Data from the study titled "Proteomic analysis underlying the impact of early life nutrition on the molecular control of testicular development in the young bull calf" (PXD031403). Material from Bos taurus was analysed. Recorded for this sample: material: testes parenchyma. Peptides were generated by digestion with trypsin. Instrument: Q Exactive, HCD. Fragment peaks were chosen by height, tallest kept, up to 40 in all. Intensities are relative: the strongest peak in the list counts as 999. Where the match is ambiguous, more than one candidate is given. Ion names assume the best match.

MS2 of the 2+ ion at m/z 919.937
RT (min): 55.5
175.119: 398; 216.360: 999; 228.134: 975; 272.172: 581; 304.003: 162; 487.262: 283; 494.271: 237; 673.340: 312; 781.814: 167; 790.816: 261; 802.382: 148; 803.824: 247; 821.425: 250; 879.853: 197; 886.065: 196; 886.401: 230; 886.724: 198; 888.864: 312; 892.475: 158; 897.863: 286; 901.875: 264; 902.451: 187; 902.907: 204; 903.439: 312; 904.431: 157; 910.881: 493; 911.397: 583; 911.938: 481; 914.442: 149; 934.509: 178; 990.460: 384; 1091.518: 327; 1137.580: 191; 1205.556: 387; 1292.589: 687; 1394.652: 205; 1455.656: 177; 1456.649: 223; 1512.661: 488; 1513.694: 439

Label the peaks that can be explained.
- 175.12: y1 +R
- 272.17: y2 +P
- 487.26: y4 +SQ
- 673.34: y5 +W
- 802.38: y6 +E
- 903.44: y7 +T
- 990.46: y8 +S
- 1091.52: y9 +T
- 1205.56: y10 +N
- 1292.59: y11 +S
- 1455.66: y12 +Y
- 1512.66: y13 +G
- 228.13: b2 +LN
- 886.40: y7-NH3
- 1456.65: y12 isotope

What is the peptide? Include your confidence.
LNVGYSNTSTEWSQPR (prob. 0.99)

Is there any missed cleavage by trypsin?
None.

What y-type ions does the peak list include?
y1, y2, y4, y5, y6, y7, y8, y9, y10, y11, y12 and y13.

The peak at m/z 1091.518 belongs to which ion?
m/z 1091.518 represents y9, namely the last 9 residues (TSTEWSQPR), charge 1+.